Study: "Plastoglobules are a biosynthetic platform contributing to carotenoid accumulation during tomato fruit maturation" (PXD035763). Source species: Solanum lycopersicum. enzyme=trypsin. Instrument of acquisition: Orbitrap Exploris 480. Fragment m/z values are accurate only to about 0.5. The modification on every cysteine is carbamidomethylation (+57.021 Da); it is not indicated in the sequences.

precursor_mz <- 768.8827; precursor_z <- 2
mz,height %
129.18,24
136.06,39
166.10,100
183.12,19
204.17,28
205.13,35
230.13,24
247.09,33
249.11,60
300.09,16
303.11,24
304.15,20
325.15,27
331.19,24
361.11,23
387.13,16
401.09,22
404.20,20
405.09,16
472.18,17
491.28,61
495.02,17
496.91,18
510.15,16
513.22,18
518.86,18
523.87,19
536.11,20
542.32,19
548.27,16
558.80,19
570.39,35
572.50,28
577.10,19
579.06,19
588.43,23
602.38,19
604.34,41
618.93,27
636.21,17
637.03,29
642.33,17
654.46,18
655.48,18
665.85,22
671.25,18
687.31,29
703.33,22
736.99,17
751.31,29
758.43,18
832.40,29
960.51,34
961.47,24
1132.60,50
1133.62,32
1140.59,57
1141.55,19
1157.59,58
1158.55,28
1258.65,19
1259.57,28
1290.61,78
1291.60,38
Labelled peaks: y2 204.17 | y3 303.11 | y4 404.20 | y5 491.28 | y6 604.34 | y7 703.33 | y8 832.40 | y10 960.51 | y12 1132.60 | y14 1290.61 | b2 247.09 | b3 304.15 | b6 577.10 | y1-18 129.18 | b4-18 387.13 | b8-18 687.31 | y10 iso1 961.47 | y12 iso1 1133.62 | y14 iso1 1291.60
Proposed peptide: VM(ox)GTGDGAEVISTVGK
Posterior probability: 99%
Modified residues: oxidation on M2 | Formula: C63H109N17O25S | Intensity explained: 35% | Organism: Solanum lycopersicum | Precursor neutral mass: 1535.751 Da | Order not shown by the fragments: V1-M2, G5-D6, G7-A8, G15-K16